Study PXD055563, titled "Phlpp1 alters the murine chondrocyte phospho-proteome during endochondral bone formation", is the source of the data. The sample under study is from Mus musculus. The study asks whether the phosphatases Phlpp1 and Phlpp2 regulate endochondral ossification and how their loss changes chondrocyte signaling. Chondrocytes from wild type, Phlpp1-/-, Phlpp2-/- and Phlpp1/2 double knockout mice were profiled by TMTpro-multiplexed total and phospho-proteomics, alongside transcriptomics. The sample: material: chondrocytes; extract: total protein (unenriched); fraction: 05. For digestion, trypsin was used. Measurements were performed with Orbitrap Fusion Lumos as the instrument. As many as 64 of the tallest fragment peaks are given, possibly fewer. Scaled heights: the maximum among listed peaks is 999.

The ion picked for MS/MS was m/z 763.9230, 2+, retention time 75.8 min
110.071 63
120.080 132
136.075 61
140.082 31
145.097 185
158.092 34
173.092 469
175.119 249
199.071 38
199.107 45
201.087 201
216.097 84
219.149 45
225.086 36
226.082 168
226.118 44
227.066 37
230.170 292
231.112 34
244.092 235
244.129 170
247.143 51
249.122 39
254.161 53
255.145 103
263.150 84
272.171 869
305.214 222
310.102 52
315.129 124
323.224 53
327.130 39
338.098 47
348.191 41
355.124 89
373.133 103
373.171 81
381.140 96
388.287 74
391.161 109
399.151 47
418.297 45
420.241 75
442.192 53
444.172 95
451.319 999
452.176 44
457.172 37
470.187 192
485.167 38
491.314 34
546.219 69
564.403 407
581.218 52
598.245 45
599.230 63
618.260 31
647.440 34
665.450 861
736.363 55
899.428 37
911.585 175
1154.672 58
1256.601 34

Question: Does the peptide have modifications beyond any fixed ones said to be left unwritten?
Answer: Yes. Mods: a TMTpro tag on K11.

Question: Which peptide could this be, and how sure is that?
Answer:
1) TAAENEFVTLK(+304.21): 0.99

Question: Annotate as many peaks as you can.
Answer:
y1	451.319
y2	564.403
y3	665.450
y5	911.585
y7	1154.672
b2	173.092
b3	244.129
b4	373.171
y3-H2O	647.440
b3-H2O	226.118
b5-NH3	470.187
b6-H2O	598.245
b6-NH3	599.230
a2	145.097
internal AE	201.087
internal EN-CO	216.097
internal FV-CO	219.149
internal EN-H2O	226.082
internal EN	244.092
internal FV	247.143
internal AEN	315.129
internal FVT	348.191
internal ENE-H2O	355.124
internal ENE	373.133
internal NEF	391.161
internal AENE	444.172
F immonium	120.080
cleaved tag	305.214

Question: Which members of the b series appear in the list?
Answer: b2, b3 and b4.

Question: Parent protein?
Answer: Keratin, type II cytoskeletal 6A (Krt6a, P50446), residues 250 to 260; it is shared, with other genes numbering 2.